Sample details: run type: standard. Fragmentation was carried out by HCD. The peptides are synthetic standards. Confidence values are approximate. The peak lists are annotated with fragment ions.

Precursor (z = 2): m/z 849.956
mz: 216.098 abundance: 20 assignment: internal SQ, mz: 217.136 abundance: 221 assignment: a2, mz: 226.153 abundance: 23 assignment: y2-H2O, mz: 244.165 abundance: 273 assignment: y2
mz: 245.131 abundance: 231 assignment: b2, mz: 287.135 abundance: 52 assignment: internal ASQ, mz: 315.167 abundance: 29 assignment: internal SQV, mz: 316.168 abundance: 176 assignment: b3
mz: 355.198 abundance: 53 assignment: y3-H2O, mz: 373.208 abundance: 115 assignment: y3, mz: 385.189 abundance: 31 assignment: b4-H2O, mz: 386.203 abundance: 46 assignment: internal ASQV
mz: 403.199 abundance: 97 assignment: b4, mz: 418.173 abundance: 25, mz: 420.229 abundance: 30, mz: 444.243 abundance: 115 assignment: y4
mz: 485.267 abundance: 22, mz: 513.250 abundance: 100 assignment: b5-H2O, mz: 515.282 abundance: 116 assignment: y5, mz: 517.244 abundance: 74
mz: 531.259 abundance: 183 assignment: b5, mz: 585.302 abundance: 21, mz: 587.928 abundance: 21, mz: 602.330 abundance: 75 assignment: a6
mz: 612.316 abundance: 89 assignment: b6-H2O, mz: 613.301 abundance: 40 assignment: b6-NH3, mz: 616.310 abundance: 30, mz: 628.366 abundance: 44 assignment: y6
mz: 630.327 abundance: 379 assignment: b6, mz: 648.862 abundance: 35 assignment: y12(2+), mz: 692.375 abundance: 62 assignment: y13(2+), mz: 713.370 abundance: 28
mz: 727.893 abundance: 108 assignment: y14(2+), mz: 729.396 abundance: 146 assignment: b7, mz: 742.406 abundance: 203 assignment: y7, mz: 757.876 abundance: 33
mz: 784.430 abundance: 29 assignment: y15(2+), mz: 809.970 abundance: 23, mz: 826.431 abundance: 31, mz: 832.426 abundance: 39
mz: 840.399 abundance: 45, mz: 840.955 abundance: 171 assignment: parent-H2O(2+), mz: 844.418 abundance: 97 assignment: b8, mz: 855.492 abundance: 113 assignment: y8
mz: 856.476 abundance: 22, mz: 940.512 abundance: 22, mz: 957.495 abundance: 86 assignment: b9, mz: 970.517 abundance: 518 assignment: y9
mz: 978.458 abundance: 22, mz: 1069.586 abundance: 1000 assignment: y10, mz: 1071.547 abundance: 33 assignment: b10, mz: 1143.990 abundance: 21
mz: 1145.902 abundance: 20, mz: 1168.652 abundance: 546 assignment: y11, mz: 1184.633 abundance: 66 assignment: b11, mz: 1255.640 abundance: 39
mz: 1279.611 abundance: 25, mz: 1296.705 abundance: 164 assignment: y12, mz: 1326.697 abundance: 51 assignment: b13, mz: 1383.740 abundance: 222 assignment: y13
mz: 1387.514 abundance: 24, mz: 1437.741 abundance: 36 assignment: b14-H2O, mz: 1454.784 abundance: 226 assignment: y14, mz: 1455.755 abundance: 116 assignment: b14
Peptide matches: {"MIASQVVDINLAAEPK": "confident, 99%"}
Calculated monoisotopic mass: 1697.9022 Da; Explained intensity: 91%; Bonds covered: 14 of 15; Precursor neutral mass: 1697.897 Da; Residues whose order the peaks leave open: P15-K16